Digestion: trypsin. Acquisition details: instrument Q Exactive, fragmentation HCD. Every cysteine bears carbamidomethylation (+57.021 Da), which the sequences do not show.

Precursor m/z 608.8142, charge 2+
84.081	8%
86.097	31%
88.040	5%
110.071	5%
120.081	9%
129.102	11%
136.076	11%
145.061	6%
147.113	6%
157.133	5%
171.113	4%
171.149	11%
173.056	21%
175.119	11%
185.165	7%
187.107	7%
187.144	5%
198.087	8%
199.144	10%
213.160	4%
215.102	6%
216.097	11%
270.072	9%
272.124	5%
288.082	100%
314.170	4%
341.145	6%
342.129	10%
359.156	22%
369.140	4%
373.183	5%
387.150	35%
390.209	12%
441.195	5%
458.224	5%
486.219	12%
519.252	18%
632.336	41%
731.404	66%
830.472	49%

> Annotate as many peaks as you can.
175.119 y1 +R, 390.209 y3 +NT, 519.252 y4 +E, 632.336 y5 +L, 731.404 y6 +V, 830.472 y7 +V, 173.056 b2 +DG, 288.082 b3 +D, 387.150 b4 +V, 486.219 b5 +V, 373.183 y3-NH3, 270.072 b3-H2O, 369.140 b4-H2O, 88.040 a1, 145.061 a2, 359.156 a4, 458.224 a5, 171.149 int VV-CO, 185.165 int VL-CO, 187.107 int DV-CO, 198.087 int NT-H2O, 199.144 int VV, 213.160 int VL, 215.102 int DV, 216.097 int NT, 272.124 int GDV, 314.170 int DVV, 86.097 L/I immonium

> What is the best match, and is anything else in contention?
DGDVVVLENTR 99%